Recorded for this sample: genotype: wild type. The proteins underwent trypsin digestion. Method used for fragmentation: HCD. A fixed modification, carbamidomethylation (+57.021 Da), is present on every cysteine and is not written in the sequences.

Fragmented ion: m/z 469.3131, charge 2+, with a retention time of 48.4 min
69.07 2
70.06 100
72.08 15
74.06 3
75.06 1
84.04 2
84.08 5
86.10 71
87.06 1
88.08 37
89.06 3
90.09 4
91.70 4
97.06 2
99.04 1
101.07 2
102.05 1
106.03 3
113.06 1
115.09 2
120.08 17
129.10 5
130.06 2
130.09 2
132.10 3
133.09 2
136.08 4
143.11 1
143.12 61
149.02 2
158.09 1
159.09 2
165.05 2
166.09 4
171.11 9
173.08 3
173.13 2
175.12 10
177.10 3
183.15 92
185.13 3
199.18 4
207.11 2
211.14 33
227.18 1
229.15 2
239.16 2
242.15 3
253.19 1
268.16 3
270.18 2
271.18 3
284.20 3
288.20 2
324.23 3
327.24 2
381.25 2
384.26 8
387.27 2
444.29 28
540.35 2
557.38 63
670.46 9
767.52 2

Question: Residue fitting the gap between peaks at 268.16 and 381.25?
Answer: The difference is 113.09, which corresponds to leucine or isoleucine (L/I), residue mass 113.08.

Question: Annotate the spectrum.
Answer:
ion	m/z
y1 +R	175.12
y2 +L	288.20
y3 +V	387.27
y4 +G	444.29
y5 +L	557.38
y6 +I	670.46
y7 +P	767.52
y7 2+	384.26
b2 +GL	171.11
b3 +P	268.16
b4 +I	381.25
y1-NH3	158.09
y2-NH3	271.18
y5-NH3	540.35
a2	143.12
internal LP-CO	183.15
internal IL-CO	199.18
internal LP	211.14
internal IL	227.18
internal LGV	270.18
internal ILG	284.20
internal LPI	324.23
immonium P	70.06
immonium V	72.08
immonium L/I	86.10

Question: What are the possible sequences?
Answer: {"GLPILGVLR": 0.99}

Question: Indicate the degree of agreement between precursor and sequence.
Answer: The deviation from the calculated m/z of 469.3133 is -0.4 ppm.

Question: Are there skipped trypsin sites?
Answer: No missed sites.

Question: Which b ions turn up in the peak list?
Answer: b2, b3 and b4.

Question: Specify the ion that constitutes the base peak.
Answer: The peak at m/z 70.06 is assigned to immonium P, which represents the immonium ion of proline.